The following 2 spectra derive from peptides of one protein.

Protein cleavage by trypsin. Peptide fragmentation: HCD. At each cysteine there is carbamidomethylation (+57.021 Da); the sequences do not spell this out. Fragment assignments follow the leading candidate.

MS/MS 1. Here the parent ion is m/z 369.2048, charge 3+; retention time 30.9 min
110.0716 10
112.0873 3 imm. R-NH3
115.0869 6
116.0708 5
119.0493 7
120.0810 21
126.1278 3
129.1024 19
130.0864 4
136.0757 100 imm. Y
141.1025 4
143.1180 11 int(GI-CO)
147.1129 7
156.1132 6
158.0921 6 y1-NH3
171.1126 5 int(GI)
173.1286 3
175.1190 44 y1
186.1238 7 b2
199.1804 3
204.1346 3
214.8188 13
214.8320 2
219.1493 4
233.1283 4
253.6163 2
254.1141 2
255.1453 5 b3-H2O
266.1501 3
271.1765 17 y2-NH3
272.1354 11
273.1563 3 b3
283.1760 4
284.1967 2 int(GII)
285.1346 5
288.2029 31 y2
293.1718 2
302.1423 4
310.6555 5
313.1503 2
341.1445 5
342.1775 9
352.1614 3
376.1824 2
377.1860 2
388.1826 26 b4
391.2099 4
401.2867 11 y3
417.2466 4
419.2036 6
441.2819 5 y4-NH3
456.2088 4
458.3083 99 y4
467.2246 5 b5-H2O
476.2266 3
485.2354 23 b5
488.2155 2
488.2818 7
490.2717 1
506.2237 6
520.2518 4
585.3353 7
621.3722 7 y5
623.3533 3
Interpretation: GKSDPYGIIR
Confidence: 99%
Could also be: -

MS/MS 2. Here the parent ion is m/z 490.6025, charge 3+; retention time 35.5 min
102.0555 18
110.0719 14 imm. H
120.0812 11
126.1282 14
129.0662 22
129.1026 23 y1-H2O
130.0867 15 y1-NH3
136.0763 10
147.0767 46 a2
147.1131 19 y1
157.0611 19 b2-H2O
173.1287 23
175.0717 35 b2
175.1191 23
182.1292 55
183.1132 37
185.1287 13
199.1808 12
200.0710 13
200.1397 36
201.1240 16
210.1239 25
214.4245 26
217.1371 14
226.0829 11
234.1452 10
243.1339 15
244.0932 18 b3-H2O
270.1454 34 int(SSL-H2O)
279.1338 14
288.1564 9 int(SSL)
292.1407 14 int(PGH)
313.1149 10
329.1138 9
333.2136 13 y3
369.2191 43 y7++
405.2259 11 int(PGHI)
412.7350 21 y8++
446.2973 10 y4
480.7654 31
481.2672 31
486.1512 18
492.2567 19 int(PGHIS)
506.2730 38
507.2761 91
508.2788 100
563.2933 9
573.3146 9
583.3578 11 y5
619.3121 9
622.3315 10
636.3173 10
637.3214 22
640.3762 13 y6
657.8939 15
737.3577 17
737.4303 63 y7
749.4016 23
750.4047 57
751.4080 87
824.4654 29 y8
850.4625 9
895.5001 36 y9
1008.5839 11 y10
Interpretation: SSSSLLASPGHISVK
Confidence: 99%
Could also be: -

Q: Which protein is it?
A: Extended synaptotagmin-2 (ESYT2, A0FGR8, Homo sapiens).

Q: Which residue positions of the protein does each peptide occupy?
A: GKSDPYGIIR (410-419), SSSSLLASPGHISVK (736-750).

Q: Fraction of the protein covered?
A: 3%, that is 25 of 921 residues.